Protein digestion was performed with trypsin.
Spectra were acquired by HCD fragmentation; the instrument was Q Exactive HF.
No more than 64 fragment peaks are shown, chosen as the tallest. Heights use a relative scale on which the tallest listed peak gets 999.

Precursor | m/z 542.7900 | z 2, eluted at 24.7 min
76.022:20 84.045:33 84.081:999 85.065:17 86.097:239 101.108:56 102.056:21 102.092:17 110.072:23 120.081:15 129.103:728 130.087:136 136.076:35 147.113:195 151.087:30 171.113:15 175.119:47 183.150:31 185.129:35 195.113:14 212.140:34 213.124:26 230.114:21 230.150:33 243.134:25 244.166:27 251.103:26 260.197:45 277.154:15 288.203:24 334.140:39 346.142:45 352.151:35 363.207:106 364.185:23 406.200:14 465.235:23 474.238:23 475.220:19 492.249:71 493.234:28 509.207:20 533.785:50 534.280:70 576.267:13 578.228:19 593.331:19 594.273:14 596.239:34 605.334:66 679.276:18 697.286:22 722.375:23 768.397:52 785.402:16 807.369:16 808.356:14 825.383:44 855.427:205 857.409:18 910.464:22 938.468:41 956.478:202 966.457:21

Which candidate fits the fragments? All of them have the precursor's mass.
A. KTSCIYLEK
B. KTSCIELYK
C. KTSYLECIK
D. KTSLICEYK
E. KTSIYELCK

Answer: C
The b and y ions that match come to 6 for A, 6 for B, 13 for C, 6 for D and 10 for E.

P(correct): 0.99
Ions assigned:
84.045: E-H2O immonium
84.081: K-NH3 immonium
86.097: L/I immonium
101.108: a1
102.056: E immonium
129.103: y1-H2O
130.087: y1-NH3
136.076: Y immonium
147.113: y1
212.140: b2-H2O
213.124: b2-NH3
230.150: b2
243.134: int(LE)
251.103: int(SY)
260.197: y2
277.154: int(YL)
334.140: int(TSY-H2O)
346.142: int(LEC)
352.151: int(TSY)
363.207: y3
364.185: int(SYL)
406.200: int(YLE)
465.235: int(TSYL)
474.238: y4-H2O
475.220: y4-NH3
492.249: y4
493.234: int(SYLE)
509.207: int(YLEC)
533.785: precursor-H2O++
534.280: precursor-NH3++
593.331: b5
605.334: y5
722.375: b6
768.397: y6
807.369: b7-H2O
808.356: b7-NH3
825.383: b7
855.427: y7
938.468: b8
956.478: y8